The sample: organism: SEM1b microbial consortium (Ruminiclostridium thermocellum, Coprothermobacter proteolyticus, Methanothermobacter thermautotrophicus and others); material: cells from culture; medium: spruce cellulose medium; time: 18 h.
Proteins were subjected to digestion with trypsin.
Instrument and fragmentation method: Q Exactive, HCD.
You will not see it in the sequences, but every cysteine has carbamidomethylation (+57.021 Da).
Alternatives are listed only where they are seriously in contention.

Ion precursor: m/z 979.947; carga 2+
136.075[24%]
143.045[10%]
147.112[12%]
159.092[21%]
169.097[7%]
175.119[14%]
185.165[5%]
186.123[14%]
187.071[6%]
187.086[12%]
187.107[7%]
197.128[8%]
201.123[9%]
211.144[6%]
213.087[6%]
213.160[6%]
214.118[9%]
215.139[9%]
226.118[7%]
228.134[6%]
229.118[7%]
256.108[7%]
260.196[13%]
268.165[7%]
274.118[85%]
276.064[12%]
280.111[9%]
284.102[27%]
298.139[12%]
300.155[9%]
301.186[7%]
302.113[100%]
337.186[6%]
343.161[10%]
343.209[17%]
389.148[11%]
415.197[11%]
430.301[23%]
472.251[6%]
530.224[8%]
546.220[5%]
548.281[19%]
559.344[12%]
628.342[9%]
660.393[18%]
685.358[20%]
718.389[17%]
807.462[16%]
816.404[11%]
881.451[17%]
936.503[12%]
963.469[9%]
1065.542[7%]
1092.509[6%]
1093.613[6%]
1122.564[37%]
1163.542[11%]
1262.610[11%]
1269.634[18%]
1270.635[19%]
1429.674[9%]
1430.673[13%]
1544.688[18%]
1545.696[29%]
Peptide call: DWLDCFGEEFTEGLLK
Estimated confidence: high, 99%
Alternatives: none close
Mods: only the fixed ones; Explained intensity: 60%; Bonds covered: 13 of 15; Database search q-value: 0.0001; Species: Acetivibrio thermocellus; Measured neutral mass: 1957.879 Da
Identified fragments: y1 = 147.112 | imm. W = 159.092 | internal GE = 187.071 | internal LD-CO = 201.123 | internal LD = 229.118 | y2 = 260.196 | a2 = 274.118 | internal DC = 276.064 | b2-H2O = 284.102 | internal EGL = 300.155 | b2 = 302.113 | internal LDC = 389.148 | b3 = 415.197 | y4 = 430.301 | b4 = 530.224 | y5 = 559.344 | y6 = 660.393 | y7 = 807.462 | y8 = 936.503 | y9 = 1065.542 | y10 = 1122.564 | y11 = 1269.634 | y11+i = 1270.635 | y12 = 1429.674 | y12+i = 1430.673 | y13 = 1544.688 | y13+i = 1545.696